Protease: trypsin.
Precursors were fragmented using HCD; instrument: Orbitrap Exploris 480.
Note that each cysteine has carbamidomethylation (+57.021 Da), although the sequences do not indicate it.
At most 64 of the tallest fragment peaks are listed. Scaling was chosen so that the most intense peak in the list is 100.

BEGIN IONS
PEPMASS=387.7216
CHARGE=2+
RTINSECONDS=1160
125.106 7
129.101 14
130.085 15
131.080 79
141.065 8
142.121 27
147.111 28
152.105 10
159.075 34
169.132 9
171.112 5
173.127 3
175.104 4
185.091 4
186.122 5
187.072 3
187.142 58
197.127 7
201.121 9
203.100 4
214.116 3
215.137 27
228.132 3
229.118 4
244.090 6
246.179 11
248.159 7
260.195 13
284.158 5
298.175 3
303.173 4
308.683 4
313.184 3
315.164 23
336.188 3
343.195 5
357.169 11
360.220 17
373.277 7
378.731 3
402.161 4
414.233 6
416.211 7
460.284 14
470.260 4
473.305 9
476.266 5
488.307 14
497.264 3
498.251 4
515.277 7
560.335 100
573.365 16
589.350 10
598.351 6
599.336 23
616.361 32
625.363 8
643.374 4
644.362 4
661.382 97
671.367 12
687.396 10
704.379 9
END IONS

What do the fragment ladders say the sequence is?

The neutral mass is 773.429 Da for the 2+ precursor at m/z 387.7216.

The y ladder begins at 19.018 (water plus a proton) and is read from the C-terminus:
y1 147.111: +128.093 = K
y2 260.195: +113.084 = L/I
y3 373.277: +113.082 = L/I
y4 488.307: +115.030 = D
y5 616.361: +128.054 = Q
y6 687.396: +71.035 = A
From the last y ion to the whole peptide (MH+): 87.04 = S

For the b series, read from the N-terminus and start from a proton (1.007):
b2 159.075: +158.068 = possibly A + S, or G + T
b4 402.161: +243.086 = possibly D + Q, or E + N, or G + W
Last b ion to whole peptide (MH+, less water): 354.26 = a gap, not read here

Spectrum assigned to SAQDILK (calc. 773.428 Da). The ladders do not distinguish L from I.

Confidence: firm
Identified fragments:
129.101 → y1-H2O
130.085 → y1-NH3
131.080 → a2
141.065 → b2-H2O
147.111 → y1
159.075 → b2
260.195 → y2
308.683 → y5(2+)
373.277 → y3
402.161 → b4
470.260 → internal-QDIL
488.307 → y4
598.351 → y5-H2O
599.336 → y5-NH3
616.361 → y5
687.396 → y6